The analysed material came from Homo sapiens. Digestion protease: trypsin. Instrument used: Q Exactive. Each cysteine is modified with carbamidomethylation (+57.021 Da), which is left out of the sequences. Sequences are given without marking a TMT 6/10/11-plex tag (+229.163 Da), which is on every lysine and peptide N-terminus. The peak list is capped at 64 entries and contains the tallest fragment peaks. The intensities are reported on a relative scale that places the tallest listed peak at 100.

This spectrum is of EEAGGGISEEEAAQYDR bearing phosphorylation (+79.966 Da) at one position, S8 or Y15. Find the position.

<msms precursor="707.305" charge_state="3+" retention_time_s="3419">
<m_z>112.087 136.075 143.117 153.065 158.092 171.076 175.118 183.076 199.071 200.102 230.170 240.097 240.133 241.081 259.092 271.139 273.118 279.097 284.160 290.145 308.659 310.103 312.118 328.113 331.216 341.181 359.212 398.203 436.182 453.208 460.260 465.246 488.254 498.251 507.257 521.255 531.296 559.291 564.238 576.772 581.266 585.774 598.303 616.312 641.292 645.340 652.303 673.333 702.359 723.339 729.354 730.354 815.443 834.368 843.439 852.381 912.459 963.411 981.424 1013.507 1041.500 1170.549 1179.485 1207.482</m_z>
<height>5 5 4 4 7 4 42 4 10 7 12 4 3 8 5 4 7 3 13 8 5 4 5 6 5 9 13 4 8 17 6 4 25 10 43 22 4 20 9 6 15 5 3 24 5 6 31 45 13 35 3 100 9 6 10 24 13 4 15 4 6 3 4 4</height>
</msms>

The site is S8, and the peptide is written EEAGGGIS(+79.97)EEEAAQYDR. y5 at 652.303, y6 at 723.339 and y7 at 852.381: consistent with S8, not with Y15.

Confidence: 0.99
What each peak is: 175.118 is y1 | 290.145 is y2 | 453.208 is y3 | 581.266 is y4 | 652.303 is y5 | 723.339 is y6 | 852.381 is y7 | 981.424 is y8 | 359.212 is b1 | 488.254 is b2 | 559.291 is b3 | 616.312 is b4 | 673.333 is b5 | 730.354 is b6 | 843.439 is b7 | 158.092 is y1-17 | 273.118 is y2-17 | 436.182 is y3-17 | 564.238 is y4-17 | 834.368 is y7-18 | 963.411 is y8-18 | 1179.485 is y10-98 | 598.303 is b4-18 | 912.459 is b8-98 | 1041.500 is b9-98 | 1170.549 is b10-98 | 331.216 is a1 | 460.260 is a2 | 531.296 is a3 | 645.340 is a5 | 702.359 is a6 | 815.443 is a7 | 200.102 is internal AQ | 241.081 is internal EE-18 | 259.092 is internal EE | 271.139 is internal AAQ | 279.097 is internal YD | 112.087 is immonium R-17 | 136.075 is immonium Y | 230.170 is intact tag